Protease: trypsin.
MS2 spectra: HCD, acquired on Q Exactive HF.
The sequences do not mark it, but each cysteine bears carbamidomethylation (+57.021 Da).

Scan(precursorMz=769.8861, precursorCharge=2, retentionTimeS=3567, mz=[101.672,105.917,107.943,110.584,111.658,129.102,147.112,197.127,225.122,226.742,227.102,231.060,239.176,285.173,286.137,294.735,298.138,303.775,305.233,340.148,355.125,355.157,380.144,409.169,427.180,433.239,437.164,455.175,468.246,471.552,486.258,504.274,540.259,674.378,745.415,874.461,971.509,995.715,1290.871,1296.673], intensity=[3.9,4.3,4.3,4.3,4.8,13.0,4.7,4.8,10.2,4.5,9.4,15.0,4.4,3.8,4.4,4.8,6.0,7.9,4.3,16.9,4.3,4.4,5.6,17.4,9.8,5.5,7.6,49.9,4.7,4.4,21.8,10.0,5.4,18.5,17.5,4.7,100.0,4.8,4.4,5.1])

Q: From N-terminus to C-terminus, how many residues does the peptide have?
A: The peptide is 15 residues long.

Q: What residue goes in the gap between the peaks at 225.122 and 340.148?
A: Spacing 115.026 -> aspartate (D), residue mass 115.027.

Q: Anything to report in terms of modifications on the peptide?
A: Yes (cyclisation to pyroglutamate on the N-terminus).

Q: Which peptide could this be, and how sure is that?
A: (-17.03)-QIDDLPEAGIASQAK
Assignment confidence: 0.99

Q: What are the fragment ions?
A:
  129.10 y1-H2O+
  147.11 y1+
  197.13 a2+
  225.12 b2+
  227.10 internal-PE
  231.06 internal-DD
  298.14 internal-PEA
  340.15 b3+
  355.16 internal-PEAG
  427.18 a4+
  433.24 y4+
  437.16 b4-H2O+
  455.18 b4+
  486.26 y10++
  504.27 y5+
  674.38 y7+
  745.42 y8+
  874.46 y9+
  971.51 y10+

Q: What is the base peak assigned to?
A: Ion y10+ is the peak at m/z 971.509: the last 10 residues (PEAGIASQAK), charge 1+.